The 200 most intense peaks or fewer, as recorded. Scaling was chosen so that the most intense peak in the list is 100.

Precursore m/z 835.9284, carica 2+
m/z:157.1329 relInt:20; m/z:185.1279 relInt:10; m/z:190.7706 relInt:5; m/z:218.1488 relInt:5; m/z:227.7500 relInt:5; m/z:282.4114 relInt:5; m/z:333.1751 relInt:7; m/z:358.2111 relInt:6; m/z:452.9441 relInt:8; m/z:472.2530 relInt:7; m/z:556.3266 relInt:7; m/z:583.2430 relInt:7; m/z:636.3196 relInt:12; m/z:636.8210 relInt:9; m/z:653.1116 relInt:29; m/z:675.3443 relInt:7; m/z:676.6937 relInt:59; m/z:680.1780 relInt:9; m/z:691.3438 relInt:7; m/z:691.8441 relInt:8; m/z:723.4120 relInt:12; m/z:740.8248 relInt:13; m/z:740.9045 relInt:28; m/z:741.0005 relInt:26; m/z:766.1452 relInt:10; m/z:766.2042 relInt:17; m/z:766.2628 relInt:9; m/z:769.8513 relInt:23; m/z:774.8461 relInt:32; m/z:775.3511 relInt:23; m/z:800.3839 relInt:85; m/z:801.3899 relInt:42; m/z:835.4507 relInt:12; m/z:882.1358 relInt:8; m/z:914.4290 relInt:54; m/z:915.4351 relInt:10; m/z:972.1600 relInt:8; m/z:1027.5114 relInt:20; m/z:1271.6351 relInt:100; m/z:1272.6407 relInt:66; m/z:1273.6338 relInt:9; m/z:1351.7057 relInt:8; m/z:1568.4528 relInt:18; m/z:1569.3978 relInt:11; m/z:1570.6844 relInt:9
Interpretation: AISQPFINPGQNGEAK
Posterior probability: 90%
Modified residues: none
Molecular formula: C73H115N21O24
Error: -0.1 ppm
Explained intensity: 54%
Bonds covered: 6 of 15
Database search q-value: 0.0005
Taxon: Spironucleus salmonicida
Assignments: 157.1329 a2, 185.1279 b2, 218.1488 y2, 358.2111 internal PFI, 472.2530 internal PFIN, 583.2430 internal PGQNGE, 636.3196 y12^2, 636.8210 y12^2 isotope, 691.3438 y13-H2O^2, 691.8441 y13-H2O^2 isotope, 800.3839 y8, 801.3899 y8 isotope, 914.4290 y9, 915.4351 y9 isotope, 1027.5114 y10, 1271.6351 y12, 1272.6407 y12 isotope, 1273.6338 y12 2nd isotope

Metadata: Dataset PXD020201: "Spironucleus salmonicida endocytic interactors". Source organism: Spironucleus salmonicida. Sample details: extract: native anti-HA co-immunoprecipitation eluate. The digesting enzyme was trypsin. Instrument used: Orbitrap Fusion Lumos.